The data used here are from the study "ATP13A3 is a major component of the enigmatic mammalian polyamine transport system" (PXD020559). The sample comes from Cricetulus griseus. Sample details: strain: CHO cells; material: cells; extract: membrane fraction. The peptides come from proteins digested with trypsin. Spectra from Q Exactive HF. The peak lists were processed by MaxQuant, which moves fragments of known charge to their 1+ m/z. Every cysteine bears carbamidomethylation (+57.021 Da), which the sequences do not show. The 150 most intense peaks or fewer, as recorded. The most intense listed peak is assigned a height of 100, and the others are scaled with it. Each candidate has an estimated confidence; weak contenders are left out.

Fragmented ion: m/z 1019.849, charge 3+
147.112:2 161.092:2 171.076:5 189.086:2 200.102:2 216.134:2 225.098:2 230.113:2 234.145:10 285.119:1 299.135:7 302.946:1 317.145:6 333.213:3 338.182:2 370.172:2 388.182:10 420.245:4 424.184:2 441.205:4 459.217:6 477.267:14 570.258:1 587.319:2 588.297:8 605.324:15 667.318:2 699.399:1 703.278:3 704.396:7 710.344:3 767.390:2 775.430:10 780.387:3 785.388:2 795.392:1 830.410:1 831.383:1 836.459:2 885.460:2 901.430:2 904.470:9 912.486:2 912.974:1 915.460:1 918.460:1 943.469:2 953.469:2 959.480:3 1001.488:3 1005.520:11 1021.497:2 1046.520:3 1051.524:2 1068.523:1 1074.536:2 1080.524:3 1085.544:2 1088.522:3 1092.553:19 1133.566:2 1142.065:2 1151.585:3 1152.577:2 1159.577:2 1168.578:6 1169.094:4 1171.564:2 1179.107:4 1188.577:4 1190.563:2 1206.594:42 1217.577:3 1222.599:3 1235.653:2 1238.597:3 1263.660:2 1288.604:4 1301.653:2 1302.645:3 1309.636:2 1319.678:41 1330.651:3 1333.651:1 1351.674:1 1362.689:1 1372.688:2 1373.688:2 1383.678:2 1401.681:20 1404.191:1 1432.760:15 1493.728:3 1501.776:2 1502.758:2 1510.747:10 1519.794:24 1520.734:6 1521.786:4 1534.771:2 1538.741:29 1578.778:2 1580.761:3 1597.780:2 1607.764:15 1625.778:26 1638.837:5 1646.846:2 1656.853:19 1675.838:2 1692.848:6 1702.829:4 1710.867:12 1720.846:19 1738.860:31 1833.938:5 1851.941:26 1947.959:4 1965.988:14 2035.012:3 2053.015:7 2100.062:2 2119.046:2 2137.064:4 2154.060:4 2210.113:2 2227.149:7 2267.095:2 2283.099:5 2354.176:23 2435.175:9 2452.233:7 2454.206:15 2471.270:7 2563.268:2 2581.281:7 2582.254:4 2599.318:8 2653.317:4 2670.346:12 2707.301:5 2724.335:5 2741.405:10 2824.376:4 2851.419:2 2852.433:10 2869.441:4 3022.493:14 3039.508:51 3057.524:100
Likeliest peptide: FTSPHPKDFPDEVLQLIHERHNICK (0.60)
Measured neutral mass: 3056.525 Da
Ions assigned: [(147.11, "y1"), (570.26, "b5"), (667.32, "b6"), (795.39, "b7"), (943.47, "y15-H2O 2+"), (1051.52, "b18 2+"), (1074.54, "y17 2+"), (1188.58, "y9-H2O"), (1206.59, "y9"), (1301.65, "y10-H2O"), (1302.65, "y10-NH3"), (1319.68, "y10"), (1720.85, "b15-H2O"), (1851.94, "b16"), (1947.96, "b17-NH3"), (2471.27, "y20-NH3")]